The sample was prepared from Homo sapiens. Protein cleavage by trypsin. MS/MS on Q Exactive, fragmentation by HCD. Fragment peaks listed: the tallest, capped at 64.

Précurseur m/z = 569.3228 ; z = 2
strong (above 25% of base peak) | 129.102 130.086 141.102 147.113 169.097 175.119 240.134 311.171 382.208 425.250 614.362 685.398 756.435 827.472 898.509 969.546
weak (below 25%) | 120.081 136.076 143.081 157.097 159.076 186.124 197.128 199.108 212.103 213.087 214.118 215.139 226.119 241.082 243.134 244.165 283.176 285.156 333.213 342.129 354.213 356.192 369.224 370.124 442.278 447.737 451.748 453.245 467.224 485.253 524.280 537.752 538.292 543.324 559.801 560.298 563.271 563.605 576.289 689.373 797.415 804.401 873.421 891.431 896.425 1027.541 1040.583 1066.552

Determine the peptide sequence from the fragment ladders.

From precursor m/z 569.3228 and charge 2+, the neutral mass comes to 1136.631 Da.

From a start of water plus a proton (19.018), the y ions read from the C-terminal end:
y1 175.119: +156.101 = R
y 442.278: +267.159 = a stretch that the mass alone does not identify
y 543.324: +101.046 = T
y 614.362: +71.038 = A
y 685.398: +71.036 = A
y 756.435: +71.037 = A
y 827.472: +71.037 = A
y 898.509: +71.037 = A
y 969.546: +71.037 = A
y 1040.583: +71.037 = A
Gap between the last y ion and the whole peptide (MH+): 97.06 = P

b ions in order from the N-terminus, measured from a proton (1.007):
b2 169.097: +168.090 = a gap, perhaps A + P
b3 240.134: +71.037 = A
b4 311.171: +71.037 = A
b5 382.208: +71.037 = A
b6 453.245: +71.037 = A
b7 524.280: +71.035 = A

Reading, N- to C-terminus: PAAAAAAAT[267.159 Da]R (unresolved stretches are given as masses).

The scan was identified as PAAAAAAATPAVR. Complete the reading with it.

- PAV: calculated 267.158, observed 267.159
Calculated mass 1136.630 Da; observed 1136.631 Da.

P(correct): 0.99
Marked peaks:
175.12,y1
442.28,y4
543.32,y5
614.36,y6
685.40,y7
756.44,y8
827.47,y9
898.51,y10
969.55,y11
1040.58,y12
169.10,b2
240.13,b3
311.17,b4
382.21,b5
453.25,b6
524.28,b7
425.25,y4-NH3
141.10,a2
283.18,a4
354.21,a5
143.08,internal AA
199.11,internal TP
214.12,internal AAA
285.16,internal AAAA